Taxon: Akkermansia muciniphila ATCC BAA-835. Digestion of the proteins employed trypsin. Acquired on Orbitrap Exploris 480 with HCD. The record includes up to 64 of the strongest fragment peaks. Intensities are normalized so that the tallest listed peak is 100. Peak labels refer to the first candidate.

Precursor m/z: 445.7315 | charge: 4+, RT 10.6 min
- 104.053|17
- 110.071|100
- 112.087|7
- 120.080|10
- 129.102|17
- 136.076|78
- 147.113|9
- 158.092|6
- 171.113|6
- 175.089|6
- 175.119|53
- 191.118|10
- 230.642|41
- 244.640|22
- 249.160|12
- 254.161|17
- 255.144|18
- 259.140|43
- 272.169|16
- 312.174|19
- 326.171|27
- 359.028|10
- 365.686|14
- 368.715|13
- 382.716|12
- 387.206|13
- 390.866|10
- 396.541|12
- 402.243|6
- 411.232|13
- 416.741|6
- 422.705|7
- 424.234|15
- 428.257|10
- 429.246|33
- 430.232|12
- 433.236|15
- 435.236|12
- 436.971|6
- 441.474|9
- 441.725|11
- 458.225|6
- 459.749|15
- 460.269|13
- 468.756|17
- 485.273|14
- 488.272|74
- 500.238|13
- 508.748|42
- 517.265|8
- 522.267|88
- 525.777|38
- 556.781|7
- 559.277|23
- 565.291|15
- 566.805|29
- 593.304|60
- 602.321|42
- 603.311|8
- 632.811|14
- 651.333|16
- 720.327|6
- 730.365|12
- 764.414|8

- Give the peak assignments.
  110.071 (H immonium); 112.087 (R-NH3 immonium); 136.076 (Y immonium); 158.092 (y1-NH3); 175.119 (y1); 244.640 (b4++); 254.161 (b2); 255.144 (y2-NH3); 272.169 (y2); 326.171 (b5++); 365.686 (y6++); 382.716 (b6++); 396.541 (b10+++); 422.705 (y7++); 424.234 (b7-H2O++); 433.236 (b7++); 435.236 (y3); 441.474 (precursor-NH3++++); 441.725 (precursor-NH3++++ isotope); 458.225 (y8++); 459.749 (b8-H2O++); 468.756 (b8++); 488.272 (b4); 500.238 (y9-NH3++); 508.748 (y9++); 517.265 (b9-NH3++); 522.267 (y4); 525.777 (b9++); 556.781 (y10-NH3++); 565.291 (y10++); 593.304 (y5); 651.333 (b5); 730.365 (y6); 764.414 (b6)

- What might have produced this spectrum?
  {"PRPHYITANHASYPR": 0.99}

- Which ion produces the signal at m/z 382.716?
  Assignment for m/z 382.716: b6++, i.e. the first 6 residues (PRPHYI), charge 2+.

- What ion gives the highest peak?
  m/z 110.071 = H immonium; the immonium ion of histidine.

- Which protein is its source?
  Lipoprotein (CXT95_01735, A0AAX0WNF6), residues 59 to 73; number of other genes with the same peptide: 1.